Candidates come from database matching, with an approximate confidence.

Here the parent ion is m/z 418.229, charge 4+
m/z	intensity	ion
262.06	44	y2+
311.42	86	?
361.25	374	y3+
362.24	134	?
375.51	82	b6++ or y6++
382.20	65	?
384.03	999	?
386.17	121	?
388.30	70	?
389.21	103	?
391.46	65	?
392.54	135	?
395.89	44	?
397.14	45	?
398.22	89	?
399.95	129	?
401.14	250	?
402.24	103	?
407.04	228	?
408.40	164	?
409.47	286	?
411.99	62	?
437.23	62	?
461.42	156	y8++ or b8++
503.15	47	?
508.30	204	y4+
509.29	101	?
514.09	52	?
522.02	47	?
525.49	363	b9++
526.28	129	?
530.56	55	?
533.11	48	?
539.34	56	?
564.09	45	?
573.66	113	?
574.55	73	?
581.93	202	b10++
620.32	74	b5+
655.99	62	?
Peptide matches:
#1 LQHLKEGDQLM(+15.99)VSR (prob. 0.99)
Calculated monoisotopic mass: 1668.8617 Da
Explained intensity: 27%
Measured neutral mass: 1668.887 Da
Stretches of unproven order: L1-K5, E6-Q9, S13-R14

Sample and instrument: Sample details: organism: Azotobacter chroococcum; strain: NCIMB 8003; material: cells. Digestion enzyme: trypsin. Fragment spectra were generated by CID and measured on Orbitrap Fusion. Fragment tolerance: 0.5 m/z.